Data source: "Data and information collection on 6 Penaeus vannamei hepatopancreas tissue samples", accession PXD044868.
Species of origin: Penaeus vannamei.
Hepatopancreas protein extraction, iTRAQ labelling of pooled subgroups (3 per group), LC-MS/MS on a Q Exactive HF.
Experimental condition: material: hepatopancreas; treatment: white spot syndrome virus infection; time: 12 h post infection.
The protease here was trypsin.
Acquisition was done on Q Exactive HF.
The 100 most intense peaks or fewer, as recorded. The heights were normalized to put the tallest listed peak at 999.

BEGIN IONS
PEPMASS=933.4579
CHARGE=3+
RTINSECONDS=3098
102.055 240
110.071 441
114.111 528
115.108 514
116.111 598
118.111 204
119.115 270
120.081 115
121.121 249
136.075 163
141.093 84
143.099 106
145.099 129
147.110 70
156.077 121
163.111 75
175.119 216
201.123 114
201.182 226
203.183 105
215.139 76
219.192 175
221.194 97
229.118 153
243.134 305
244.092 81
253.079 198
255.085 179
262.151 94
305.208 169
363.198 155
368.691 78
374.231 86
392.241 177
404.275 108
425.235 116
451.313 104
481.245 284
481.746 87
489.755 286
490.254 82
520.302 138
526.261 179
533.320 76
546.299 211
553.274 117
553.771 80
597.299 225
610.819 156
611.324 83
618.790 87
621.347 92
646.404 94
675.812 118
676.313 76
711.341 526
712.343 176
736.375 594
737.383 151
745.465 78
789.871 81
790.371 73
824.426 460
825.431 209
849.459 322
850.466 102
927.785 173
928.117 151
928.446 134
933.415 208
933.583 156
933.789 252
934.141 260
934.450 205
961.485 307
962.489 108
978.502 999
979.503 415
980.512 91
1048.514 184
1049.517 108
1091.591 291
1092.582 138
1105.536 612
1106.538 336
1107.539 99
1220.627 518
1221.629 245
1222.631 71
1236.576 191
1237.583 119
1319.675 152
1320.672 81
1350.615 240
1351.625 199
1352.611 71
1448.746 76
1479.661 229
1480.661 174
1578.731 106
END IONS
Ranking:
#1 (itraq8)-SQTDLELEVENMGSHLNAYTSR (0.99)
Monoisotopic mass: 2797.3495 Da
Mass error: +0.8 ppm
Intensity explained: 75%
Cleavages seen: 21 of 21
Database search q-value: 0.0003
Source protein: Mitochondrial-processing peptidase subunit beta (C7M84_006669, A0A3R7STU0)
Protein's organism: Penaeus vannamei
Precursor neutral mass: 2797.352 Da
Order not fixed by the main ion series: none
Fragment assignments:
102.055	imm E
110.071	imm H
114.111	reporter ion
115.108	reporter ion
116.111	reporter ion
118.111	reporter ion
119.115	reporter ion
121.121	reporter ion
136.075	imm Y
175.119	y1
201.123	int DL-CO
215.139	int LE-CO
229.118	int DL
243.134	int LE
244.092	int EN
262.151	y2
363.198	y3
392.241	b1
481.245	y8^2+
481.746	y8^2+ isotope
520.302	b2
526.261	y4
553.274	y10^2+
553.771	y10^2+ isotope
597.299	y5
618.790	y11^2+
621.347	b3
675.812	y12^2+
676.313	y12^2+ isotope
711.341	y6
712.343	y6 isotope
736.375	b4
737.383	b4 isotope
789.871	y14^2+
790.371	y14^2+ isotope
824.426	y7
825.431	y7 isotope
849.459	b5
850.466	b5 isotope
927.785	prec-NH3^3+
928.117	prec-NH3^3+ isotope
928.446	prec-NH3^3+ 2nd isotope
961.485	y8
962.489	y8 isotope
978.502	b6
979.503	b6 isotope
980.512	b6 2nd isotope
1048.514	y9
1049.517	y9 isotope
1091.591	b7
1105.536	y10
1106.538	y10 isotope
1107.539	y10 2nd isotope
1220.627	b8
1221.629	b8 isotope
1222.631	b8 2nd isotope
1236.576	y11
1237.583	y11 isotope
1350.615	y12
1351.625	y12 isotope
1448.746	b10
1479.661	y13
1480.661	y13 isotope
1578.731	y14